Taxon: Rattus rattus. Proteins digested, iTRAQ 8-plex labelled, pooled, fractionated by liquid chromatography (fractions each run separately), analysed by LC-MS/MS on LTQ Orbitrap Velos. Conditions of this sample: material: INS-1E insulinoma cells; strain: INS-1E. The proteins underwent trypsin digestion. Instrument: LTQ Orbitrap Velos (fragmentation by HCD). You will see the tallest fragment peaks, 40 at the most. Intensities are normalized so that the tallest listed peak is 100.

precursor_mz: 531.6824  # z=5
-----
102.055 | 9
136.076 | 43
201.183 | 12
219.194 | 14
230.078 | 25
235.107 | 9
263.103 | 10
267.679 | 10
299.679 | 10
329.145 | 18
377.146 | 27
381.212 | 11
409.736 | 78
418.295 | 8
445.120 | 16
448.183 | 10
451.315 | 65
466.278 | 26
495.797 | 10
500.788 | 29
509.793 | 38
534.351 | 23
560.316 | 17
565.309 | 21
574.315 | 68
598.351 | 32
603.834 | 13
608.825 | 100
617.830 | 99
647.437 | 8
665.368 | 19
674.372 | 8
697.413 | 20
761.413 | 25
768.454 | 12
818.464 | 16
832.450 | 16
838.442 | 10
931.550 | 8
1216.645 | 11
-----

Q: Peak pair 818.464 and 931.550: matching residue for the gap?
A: It works out to 113.086, which fits leucine or isoleucine (L/I) (residue mass 113.084).

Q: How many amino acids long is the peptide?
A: The peptide has 17 residues.

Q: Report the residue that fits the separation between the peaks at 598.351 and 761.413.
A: Peak-to-peak difference 163.062; matches tyrosine (Y), residue mass 163.063.

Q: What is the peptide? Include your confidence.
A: [iTRAQ8plex]-RLEDLSESIVNDFAYM[Oxidation]K[iTRAQ8plex]
Match confidence: near certain

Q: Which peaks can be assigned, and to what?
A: 608.825 is b8-H2O^2 | 617.830 is b8^2 | 409.736 is b4^2 | 574.315 is b7^2 | 451.315 is y1 | 136.076 is Imm-Y | 509.793 is b6^2 | 598.351 is y2 | 500.788 is b6-H2O^2 | 377.146 is internal NDF | 466.278 is b5^2 | 230.078 is internal ND | 761.413 is y3 | 534.351 is y2-CH4SO | 565.309 is b7-H2O^2 | 697.413 is y3-CH4SO | 665.368 is b9-H2O^2 | 329.145 is internal VND | 818.464 is b4 | 832.450 is y4 | 768.454 is y4-CH4SO | 1216.645 is b8-H2O | 381.212 is y3^2 | 263.103 is internal DF | 299.679 is y2^2 | 267.679 is y2-CH4SO^2 | 448.183 is internal NDFA | 838.442 is b12^2 | 235.107 is internal AY | 102.055 is Imm-E | 931.550 is b5 | 674.372 is b9^2